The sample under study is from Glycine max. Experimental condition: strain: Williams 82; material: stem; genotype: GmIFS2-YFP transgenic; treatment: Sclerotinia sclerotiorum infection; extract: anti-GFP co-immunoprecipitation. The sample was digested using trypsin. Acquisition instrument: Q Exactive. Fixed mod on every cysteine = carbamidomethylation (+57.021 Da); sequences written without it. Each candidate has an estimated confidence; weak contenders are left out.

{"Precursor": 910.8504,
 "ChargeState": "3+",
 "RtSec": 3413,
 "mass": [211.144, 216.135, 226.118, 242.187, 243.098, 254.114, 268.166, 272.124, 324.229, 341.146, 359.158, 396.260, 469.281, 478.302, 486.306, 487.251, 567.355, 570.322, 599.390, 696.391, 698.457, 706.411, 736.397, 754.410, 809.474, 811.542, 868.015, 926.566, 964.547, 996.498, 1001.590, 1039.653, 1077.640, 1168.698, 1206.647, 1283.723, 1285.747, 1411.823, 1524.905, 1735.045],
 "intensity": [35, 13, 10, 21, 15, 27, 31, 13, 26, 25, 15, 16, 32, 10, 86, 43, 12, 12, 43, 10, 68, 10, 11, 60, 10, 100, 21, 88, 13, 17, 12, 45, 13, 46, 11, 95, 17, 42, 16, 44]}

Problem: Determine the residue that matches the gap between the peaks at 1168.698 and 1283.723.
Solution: A gap of 115.025 fits aspartate (D), residue mass 115.027.

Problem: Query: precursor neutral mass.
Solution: 2729.529 Da, found by subtracting 1.00728 from the m/z and multiplying the difference by 3.

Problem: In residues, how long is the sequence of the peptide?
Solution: 25 amino acid residues.

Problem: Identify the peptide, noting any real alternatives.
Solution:
  [Acetyl]-AEPSSSKPAVPLLKDELDIVIPTIR (prob. 0.99)

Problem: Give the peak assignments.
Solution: [(486.306, "y4+"), (599.390, "y5+ +I"), (698.457, "y6+ +V"), (811.542, "y7+ +I"), (926.566, "y8+ +D"), (1039.653, "y9+ +L"), (1168.698, "y10+ +E"), (1283.723, "y11+ +D"), (1411.823, "y12+ +K"), (706.411, "y12++"), (1524.905, "y13+ +L"), (1735.045, "y15+ +PL"), (868.015, "y15++"), (1001.590, "y18++ +PAV"), (243.098, "b2+ +[Acetyl]-AE"), (996.498, "b10+"), (1206.647, "b12+ +PL"), (469.281, "y4-NH3+"), (211.144, "int PL"), (216.135, "int SK"), (242.187, "int LK"), (254.114, "int PSS-H2O"), (268.166, "int PAV"), (272.124, "int PSS"), (324.229, "int PLL"), (359.158, "int PSSS"), (396.260, "int KPAV"), (478.302, "int PAVPL"), (487.251, "int PSSSK"), (567.355, "int PLLKD"), (696.391, "int PLLKDE")]

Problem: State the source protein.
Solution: UDP-arabinopyranose mutase (LOC100809983, I1JEI0), residues 2 to 26 (not unique: other genes encoding it, 1).

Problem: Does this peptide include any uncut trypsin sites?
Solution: Missed after K14; count 1.

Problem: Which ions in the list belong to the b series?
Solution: b2, b10 and b12.

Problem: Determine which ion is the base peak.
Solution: m/z 811.542 is identified as y7+, representing the last 7 residues (IVIPTIR), charge 1+.